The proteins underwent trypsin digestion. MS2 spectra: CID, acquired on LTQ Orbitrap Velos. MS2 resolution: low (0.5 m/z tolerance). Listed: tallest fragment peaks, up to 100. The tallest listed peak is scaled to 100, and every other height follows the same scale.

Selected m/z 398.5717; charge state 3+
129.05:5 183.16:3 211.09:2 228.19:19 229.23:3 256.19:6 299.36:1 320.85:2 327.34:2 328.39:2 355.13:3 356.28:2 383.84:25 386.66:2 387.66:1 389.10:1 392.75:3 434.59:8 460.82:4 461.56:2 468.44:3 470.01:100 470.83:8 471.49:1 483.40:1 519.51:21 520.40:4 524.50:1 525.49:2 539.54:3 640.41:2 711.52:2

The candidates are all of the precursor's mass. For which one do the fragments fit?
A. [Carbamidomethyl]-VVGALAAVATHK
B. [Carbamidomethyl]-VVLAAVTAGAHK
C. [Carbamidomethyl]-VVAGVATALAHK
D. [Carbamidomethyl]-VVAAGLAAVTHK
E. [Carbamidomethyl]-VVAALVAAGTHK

Candidate C: [Carbamidomethyl]-VVAGVATALAHK. b and y ions matched in the spectrum: 6 for A, 7 for B, 15 for C, 6 for D and 6 for E.

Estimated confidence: 90%
Fragment matches: y4 at 468.44, y5 +A at 539.54, y6++ +T at 320.85, y7 +A at 711.52, y9++ +GV at 434.59, y10++ +A at 470.01, y11++ +V at 519.51, b2 +[Carbamidomethyl]-VV at 256.19, b3 +A at 327.34, y10-H2O++ at 460.82, a2 at 228.19, precursor-H2O+++ at 392.75